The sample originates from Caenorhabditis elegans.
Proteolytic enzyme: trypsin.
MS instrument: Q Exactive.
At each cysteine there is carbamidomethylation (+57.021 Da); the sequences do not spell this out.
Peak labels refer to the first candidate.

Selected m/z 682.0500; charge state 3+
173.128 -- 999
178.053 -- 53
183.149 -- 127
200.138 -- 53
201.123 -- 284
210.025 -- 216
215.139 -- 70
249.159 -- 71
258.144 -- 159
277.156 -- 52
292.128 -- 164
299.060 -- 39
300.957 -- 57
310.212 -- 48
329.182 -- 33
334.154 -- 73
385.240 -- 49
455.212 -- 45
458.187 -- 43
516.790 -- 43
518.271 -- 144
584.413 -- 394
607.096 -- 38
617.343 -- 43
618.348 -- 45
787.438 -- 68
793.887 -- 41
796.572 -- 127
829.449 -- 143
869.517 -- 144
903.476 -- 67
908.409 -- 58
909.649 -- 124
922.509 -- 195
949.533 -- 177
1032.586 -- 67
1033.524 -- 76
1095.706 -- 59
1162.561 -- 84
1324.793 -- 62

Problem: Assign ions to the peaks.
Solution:
173.128 a2+
201.123 b2+
249.159 int. YI-CO
258.144 b3+
277.156 int. YI
292.128 int. GAY
310.212 int. IVP
329.182 b4+
458.187 int. IDND
584.413 y5+
796.572 y7+
909.649 y8+
922.509 y17++
1095.706 y10+
1324.793 y12+

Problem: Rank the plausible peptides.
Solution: SIGAYIDNDGEIIVPLVKK
Confidence in the match: high

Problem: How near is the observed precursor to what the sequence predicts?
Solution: Calculated m/z: 682.0490; error: +1.4 ppm.